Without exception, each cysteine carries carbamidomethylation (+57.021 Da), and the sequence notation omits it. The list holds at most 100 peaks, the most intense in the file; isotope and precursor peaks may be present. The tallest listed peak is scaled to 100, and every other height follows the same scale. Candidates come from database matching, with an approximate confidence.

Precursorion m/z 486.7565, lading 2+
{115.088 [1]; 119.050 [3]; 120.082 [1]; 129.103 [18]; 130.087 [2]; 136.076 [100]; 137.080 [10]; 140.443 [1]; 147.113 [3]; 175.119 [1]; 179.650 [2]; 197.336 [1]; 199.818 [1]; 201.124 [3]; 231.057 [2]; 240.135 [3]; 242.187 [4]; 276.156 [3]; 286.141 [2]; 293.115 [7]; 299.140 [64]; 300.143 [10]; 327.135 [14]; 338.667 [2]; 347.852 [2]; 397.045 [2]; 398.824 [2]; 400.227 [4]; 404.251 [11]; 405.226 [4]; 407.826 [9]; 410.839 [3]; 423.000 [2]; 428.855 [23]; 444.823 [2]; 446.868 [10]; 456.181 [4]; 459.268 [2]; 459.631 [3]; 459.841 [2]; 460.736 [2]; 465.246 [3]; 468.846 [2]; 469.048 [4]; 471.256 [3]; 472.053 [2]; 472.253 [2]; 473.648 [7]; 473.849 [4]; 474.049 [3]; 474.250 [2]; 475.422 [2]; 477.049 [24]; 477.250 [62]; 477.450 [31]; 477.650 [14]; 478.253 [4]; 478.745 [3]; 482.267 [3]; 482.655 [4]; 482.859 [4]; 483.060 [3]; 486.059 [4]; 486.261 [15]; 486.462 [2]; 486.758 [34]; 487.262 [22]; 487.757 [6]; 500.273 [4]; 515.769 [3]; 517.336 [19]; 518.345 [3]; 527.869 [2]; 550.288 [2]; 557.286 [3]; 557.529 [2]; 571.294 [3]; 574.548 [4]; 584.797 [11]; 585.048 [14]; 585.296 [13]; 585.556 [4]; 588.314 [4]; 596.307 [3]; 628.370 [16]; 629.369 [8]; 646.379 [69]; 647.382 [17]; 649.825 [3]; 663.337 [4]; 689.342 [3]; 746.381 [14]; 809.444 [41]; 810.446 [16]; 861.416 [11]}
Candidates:
- YYELKEK 0.99
Formula: C46H69N9O14
Calculated monoisotopic mass: 971.4964 Da
Precursor mass error: +2.1 ppm
Bonds covered: 6 of 6
Protein match: Smad nuclear-interacting protein 1 (SNIP1, Q8TAD8)
Position in protein: 349-355
Organism: Homo sapiens
Measured neutral mass: 971.498 Da
Peak labels:
* 129.10 = y1-H2O
* 130.09 = y1-NH3
* 136.08 = imm(Y)
* 137.08 = imm(Y) isotope
* 147.11 = y1
* 242.19 = int. LK
* 276.16 = y2
* 293.12 = int. YE
* 299.14 = a2
* 300.14 = a2 isotope
* 327.14 = b2
* 404.25 = y3
* 405.23 = y6 2+
* 456.18 = b3
* 486.76 = p 2+
* 487.26 = p 2+ isotope
* 500.27 = int. ELKE
* 517.34 = y4
* 628.37 = y5-H2O
* 629.37 = y5-H2O isotope
* 646.38 = y5
* 647.38 = y5 isotope
* 809.44 = y6
* 810.45 = y6 isotope

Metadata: Taxon: Homo sapiens. For digestion, trypsin was used. Ions fragmented via HCD.